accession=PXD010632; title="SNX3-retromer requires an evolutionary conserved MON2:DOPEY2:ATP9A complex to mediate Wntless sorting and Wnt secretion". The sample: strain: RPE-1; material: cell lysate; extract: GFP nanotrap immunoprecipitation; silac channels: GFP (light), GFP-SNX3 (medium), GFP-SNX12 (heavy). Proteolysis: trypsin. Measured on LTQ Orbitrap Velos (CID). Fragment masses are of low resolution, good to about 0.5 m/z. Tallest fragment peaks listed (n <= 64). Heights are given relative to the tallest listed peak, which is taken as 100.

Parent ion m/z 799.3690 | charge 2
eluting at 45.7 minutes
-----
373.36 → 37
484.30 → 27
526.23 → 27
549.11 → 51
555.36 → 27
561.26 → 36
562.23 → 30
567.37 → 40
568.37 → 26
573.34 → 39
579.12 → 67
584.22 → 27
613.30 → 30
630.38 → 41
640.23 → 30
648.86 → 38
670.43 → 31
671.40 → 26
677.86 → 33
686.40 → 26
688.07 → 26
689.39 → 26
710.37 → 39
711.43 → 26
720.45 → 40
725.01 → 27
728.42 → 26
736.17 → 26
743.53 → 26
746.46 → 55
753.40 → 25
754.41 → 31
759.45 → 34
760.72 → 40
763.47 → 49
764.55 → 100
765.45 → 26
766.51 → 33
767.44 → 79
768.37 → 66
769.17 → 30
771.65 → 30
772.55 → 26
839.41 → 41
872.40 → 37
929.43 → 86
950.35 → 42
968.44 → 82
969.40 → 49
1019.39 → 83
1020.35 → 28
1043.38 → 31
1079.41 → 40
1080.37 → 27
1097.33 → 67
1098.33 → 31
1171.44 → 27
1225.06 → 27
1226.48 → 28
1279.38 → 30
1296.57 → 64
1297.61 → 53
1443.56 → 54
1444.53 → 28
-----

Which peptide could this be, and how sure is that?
{"R(+10.01)PAEDMEEEQAFK(+8.01)": "99%"}

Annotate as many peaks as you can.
[(373.36, "y3 +AFK(+8.01)"), (630.38, "y5 +EQ"), (759.45, "y6 +E"), (1019.39, "y8 +ME"), (710.37, "b6"), (839.41, "b7 +E"), (968.44, "b8 +E"), (1097.33, "b9 +E"), (1296.57, "b11 +QA"), (1443.56, "b12 +F"), (484.30, "y4-NH3"), (561.26, "b5-H2O"), (613.30, "b10(2+) or y5-NH3"), (969.40, "b8 iso1"), (1020.35, "y8 iso1"), (1098.33, "b9 iso1"), (1297.61, "b11 iso1"), (1444.53, "b12 iso1")]